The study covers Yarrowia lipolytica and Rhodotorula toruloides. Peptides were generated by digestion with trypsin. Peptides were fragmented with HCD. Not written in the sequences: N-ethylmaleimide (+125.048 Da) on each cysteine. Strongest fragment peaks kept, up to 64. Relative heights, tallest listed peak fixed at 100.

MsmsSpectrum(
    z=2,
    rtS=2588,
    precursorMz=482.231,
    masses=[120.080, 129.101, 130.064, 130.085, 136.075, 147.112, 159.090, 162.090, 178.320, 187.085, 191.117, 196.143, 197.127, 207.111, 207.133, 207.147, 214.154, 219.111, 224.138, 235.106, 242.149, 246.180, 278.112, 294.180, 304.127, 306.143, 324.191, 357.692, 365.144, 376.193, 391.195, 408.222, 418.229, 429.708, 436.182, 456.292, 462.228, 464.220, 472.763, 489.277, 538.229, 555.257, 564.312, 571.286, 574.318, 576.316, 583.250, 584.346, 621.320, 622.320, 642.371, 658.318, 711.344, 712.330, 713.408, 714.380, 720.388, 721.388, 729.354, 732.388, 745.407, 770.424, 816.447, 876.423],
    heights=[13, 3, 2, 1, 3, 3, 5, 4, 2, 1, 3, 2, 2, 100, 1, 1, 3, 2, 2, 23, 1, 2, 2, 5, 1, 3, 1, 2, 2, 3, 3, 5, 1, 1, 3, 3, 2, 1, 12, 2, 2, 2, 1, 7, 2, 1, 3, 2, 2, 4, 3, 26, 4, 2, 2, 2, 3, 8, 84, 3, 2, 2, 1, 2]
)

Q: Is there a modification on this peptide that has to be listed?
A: No, nothing to report.

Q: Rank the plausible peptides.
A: SFASYNFK
Estimated confidence: 99%

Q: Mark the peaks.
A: imm(F) = 120.080; y(1)-18 = 129.101; y(1)-17 = 130.085; imm(Y) = 136.075; y(1) = 147.112; int(FA-28) = 191.117; a(2) = 207.111; int(FA) = 219.111; b(2) = 235.106; int(YN) = 278.112; y(2) = 294.180; b(3) = 306.143; int(SYN) = 365.144; y(3)-17 = 391.195; y(3) = 408.222; y(7)-18^2+ = 429.708; int(ASYN) = 436.182; b(5)-18 = 538.229; y(4) = 571.286; y(5) = 658.318; y(6)-18 = 711.344; y(6)-17 = 712.330; y(6) = 729.354; y(7) = 876.423

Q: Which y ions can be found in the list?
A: y1, y2, y3, y4, y5, y6 and y7.